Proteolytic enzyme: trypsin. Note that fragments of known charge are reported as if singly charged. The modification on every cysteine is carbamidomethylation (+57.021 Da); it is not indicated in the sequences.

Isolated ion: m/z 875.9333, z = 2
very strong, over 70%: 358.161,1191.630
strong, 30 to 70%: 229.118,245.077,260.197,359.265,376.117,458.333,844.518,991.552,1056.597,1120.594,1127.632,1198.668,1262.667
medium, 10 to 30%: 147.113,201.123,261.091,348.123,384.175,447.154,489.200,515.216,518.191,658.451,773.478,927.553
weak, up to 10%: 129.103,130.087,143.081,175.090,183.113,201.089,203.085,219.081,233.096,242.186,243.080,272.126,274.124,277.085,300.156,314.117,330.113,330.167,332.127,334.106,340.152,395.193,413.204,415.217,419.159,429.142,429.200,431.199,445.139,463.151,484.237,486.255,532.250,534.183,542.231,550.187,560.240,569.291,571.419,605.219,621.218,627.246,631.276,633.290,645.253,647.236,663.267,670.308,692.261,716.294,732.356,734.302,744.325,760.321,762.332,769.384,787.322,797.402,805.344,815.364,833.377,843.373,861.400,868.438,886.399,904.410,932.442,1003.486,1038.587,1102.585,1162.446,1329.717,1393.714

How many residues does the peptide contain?
16 amino acid residues.

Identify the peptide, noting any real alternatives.
LDEMAAEM[+15.9949]ADSIVVLK
Estimated probability: 0.99

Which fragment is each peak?
y1-H2O+ 129.103
y1-NH3+ 130.087
internal-AA 143.081
y1+ 147.113
internal-MA-CO 175.090
internal-AE 201.089
a2+ 201.123
internal-MA 203.085
internal-M[+15.9949]A 219.081
b2+ 229.118
internal-EM-CO 233.096
y2-H2O+ 242.186
internal-EM-H2O 243.080
internal-DE 245.077
y2+ 260.197
internal-EM 261.091
internal-AAE 272.126
internal-MAA 274.124
internal-EM[+15.9949] 277.085
internal-EMA-H2O 314.117
internal-AEM[+15.9949]-H2O 330.113
a3+ 330.167
internal-EMA 332.127
internal-M[+15.9949]AD 334.106
b3-H2O+ 340.152
internal-AEM[+15.9949] 348.123
b3+ 358.161
y3+ 359.265
internal-DEM 376.117
internal-DSIV 415.217
internal-AAEM[+15.9949] 419.159
internal-DEMA 447.154
y4+ 458.333
internal-EM[+15.9949]AD 463.151
b4+ 489.200
b5-H2O+ 542.231
b5+ 560.240
y5+ 571.419
b6+ 631.276
y6+ 658.451
b7+ 760.321
y7+ 773.478
y8+ 844.518
y9-CH4SO+ 927.553
y9+ 991.552
y10-CH4SO+ 1056.597
y10-H2O+ 1102.585
y10+ 1120.594
y11-CH4SO+ 1127.632
b11-H2O+ 1162.446
y11+ 1191.630
y12-CH4SO+ 1198.668
y12+ 1262.667
y13-CH4SO+ 1329.717
y13+ 1393.714

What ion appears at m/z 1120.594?
m/z 1120.594 is y10+: the last 10 residues (EMADSIVVLK), charge 1+.

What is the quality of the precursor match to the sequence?
The error is -0.5 ppm relative to the theoretical m/z of 875.9337.

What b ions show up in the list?
b2, b3, b4, b5, b6 and b7.

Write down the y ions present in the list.
y1, y2, y3, y4, y5, y6, y7, y8, y9, y10, y11, y12 and y13.